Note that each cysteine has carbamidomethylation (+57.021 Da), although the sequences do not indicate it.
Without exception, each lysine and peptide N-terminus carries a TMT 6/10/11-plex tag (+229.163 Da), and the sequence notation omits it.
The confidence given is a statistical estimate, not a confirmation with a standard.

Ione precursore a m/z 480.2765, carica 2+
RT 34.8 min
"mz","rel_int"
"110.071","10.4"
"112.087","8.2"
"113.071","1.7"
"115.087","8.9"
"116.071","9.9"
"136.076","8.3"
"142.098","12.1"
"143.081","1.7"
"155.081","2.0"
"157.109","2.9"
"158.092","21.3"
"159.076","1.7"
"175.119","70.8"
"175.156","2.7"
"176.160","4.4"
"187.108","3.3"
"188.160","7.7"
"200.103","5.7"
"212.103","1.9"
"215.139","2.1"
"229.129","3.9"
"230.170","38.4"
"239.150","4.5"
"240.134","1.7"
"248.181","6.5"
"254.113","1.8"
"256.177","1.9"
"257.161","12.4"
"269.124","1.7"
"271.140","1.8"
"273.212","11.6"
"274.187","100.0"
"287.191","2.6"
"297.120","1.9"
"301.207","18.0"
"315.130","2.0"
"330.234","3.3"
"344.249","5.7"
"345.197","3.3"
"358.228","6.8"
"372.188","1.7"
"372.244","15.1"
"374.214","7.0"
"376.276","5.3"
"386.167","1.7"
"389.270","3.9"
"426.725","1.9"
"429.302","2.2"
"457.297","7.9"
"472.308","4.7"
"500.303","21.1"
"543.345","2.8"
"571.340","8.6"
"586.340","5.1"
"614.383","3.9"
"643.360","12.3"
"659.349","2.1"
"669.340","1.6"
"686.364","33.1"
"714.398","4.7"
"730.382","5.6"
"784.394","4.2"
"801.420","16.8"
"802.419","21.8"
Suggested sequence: GAVEGAAR (very high)
Calculated monoisotopic mass: 958.5399 Da | Precursor error: -1.5 ppm | Share of listed intensity explained: 33% | Bonds covered: 7 of 7 | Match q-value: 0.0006 | Protein match: Paralemmin-1 (PALM, O75781) | Residues: 258-265 | Taxon: Homo sapiens
Marked peaks:
112.087: immonium R-NH3
157.109: y1-H2O
158.092: y1-NH3
175.119: y1
200.103: GAA internal
229.129: y2-NH3
230.170: cleaved tag
287.191: b1
330.234: a2
358.228: b2
374.214: y4
429.302: a3
457.297: b3
586.340: b4
643.360: b5
714.398: b6

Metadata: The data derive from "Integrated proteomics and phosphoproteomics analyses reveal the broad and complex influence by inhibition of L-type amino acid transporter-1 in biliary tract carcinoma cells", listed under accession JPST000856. The sample comes from Homo sapiens. The sample: strain: KKU-100; material: biliary tract cancer cells; extract: whole proteome. Protein cleavage by trypsin. Measured on Q Exactive.